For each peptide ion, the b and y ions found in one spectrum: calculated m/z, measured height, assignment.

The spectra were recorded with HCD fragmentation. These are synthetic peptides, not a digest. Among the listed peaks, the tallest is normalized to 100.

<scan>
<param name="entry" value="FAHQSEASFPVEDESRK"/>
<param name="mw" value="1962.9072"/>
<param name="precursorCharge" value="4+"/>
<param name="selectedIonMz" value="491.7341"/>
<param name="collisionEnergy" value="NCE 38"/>
<masses>147.113 219.113 260.148 303.214 317.661 320.498 350.656 356.172 382.183 390.246 429.691 431.717 480.243 484.230 519.289 553.777 571.262 634.315 700.305 763.358 771.342 858.374 862.427 959.479</masses>
<heights>26.12 4.15 2.19 2.83 2.34 7.67 4.35 26.05 4.56 22.77 2.13 7.94 63.43 19.87 31.76 5.53 12.19 40.16 14.23 100.00 6.48 7.99 45.19 35.74</heights>
<ann>"y1" "b2" "y4 2+" "y2" "y5 2+" "y8 3+" "b6 2+" "b3" "y6 2+" "y3" "b8 2+" "y7 2+" "y8 2+" "b4" "y4" "y9 2+" "b5" "y5" "b6" "y6" "b7" "b8" "y7" "y8"</ann>
</scan>

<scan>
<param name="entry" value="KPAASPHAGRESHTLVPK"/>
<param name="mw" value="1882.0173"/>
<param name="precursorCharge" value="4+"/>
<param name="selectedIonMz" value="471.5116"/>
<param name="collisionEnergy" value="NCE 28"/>
<masses>147.113 226.155 244.166 343.234 345.190 442.894 455.261 476.576 514.271 529.618 547.294 553.297 557.366 562.315 579.645 585.648 595.307 597.833 663.837 666.363 714.361 714.889 758.405 770.903 793.924 820.437 829.442</masses>
<heights>12.52 20.86 74.56 5.09 5.86 4.53 3.62 19.78 20.53 2.61 16.42 16.85 4.18 4.88 9.23 100.00 3.08 15.98 3.73 4.46 5.74 17.83 5.60 5.35 15.48 5.63 11.35</heights>
<ann>"y1" "b2" "y2" "y3" "b7 2+" "b13 3+" "b5" "b14 3+" "b15 3+" "y15 3+" "b16 3+" "y16 3+" "y5" "y10 2+" "b17 3+" "y17 3+" "b12 2+" "y11 2+" "b13 2+" "y12 2+" "b14 2+" "y13 2+" "y14 2+" "b15 2+" "y15 2+" "b16 2+" "y16 2+"</ann>
</scan>

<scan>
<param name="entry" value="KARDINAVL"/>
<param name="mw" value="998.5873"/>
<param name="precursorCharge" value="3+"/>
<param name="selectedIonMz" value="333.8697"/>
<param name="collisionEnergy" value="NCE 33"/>
<masses>132.102 236.137 292.679 349.701 356.240 385.219 471.267 584.352 698.394 769.432</masses>
<heights>100.00 6.02 6.50 22.99 6.65 11.25 24.74 11.16 69.58 27.47</heights>
<ann>"y1" "b4 2+" "b5 2+" "b6 2+" "b3" "b7 2+" "b4" "b5" "b6" "b7"</ann>
</scan>

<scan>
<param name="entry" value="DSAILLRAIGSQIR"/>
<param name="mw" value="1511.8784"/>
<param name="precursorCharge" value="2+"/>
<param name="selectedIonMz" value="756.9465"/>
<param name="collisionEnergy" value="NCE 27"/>
<masses>175.119 274.103 288.203 387.187 500.271 503.294 507.314 560.315 563.856 613.349 613.356 673.399 699.433 744.436 769.457 840.494 953.578 1225.690 1338.774</masses>
<heights>14.20 3.35 1.72 5.48 4.47 1.45 1.19 4.46 0.84 2.58 2.58 2.34 100.00 7.59 2.41 1.28 3.43 2.02 1.38</heights>
<ann>"y1" "b3" "y2" "b4" "b5" "y4" "y9 2+" "y5" "y10 2+" "b12 2+" "b6" "y6" "y13 2+" "y7" "b7" "b8" "b9" "b12" "b13"</ann>
</scan>

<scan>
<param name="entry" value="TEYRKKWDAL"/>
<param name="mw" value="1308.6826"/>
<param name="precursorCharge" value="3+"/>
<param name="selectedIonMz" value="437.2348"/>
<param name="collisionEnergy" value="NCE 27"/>
<masses>132.102 203.139 231.098 403.730 458.772 496.769 540.303 550.262 554.283 589.801 604.825 632.340 678.357 806.452</masses>
<heights>43.04 7.77 16.39 3.79 2.03 6.04 66.02 2.91 23.38 100.00 47.44 1.57 2.49 2.84</heights>
<ann>"y1" "y2" "b2" "b6 2+" "y7 2+" "b7 2+" "y8 2+" "b4" "b8 2+" "b9 2+" "y9 2+" "y5" "b5" "b6"</ann>
</scan>